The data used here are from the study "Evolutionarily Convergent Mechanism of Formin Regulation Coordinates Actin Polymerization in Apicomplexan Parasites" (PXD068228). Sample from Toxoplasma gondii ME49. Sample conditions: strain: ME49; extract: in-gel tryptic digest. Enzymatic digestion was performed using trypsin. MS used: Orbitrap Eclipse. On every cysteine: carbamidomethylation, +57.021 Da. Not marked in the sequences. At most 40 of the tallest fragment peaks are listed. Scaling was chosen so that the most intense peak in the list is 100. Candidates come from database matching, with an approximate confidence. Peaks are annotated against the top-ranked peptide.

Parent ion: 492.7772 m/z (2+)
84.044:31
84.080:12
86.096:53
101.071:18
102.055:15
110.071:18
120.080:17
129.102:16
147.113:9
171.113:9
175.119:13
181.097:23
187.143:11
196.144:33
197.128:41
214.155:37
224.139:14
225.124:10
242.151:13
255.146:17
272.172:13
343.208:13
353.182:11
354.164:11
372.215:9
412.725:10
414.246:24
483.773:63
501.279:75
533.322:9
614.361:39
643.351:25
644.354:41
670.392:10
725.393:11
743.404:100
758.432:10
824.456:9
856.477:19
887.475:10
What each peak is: 175.119 = y_1, 272.172 = y_2, 343.208 = y_3, 414.246 = y_4, 501.279 = y_5, 614.361 = y_6, 743.404 = y_7, 242.151 = b_2, 255.146 = y_2-17, 725.393 = y_7-18, 224.139 = b_2-18, 225.124 = b_2-17, 353.182 = b_3-18, 354.164 = b_3-17, 101.071 = a_1, 214.155 = a_2, 483.773 = prec-18^2, 84.044 = imm(E-18), 86.096 = imm(L/I), 102.055 = imm(E)
ID: QIEISAAPR (confidence 99%)
Chemical formula: C42H73N13O14
Calculated mass: 983.5400 Da
Precursor error: -0.1 ppm
Backbone bonds with an ion: 7 of 8
Neutral mass: 983.540 Da
Order not shown by the fragments: Q1-I2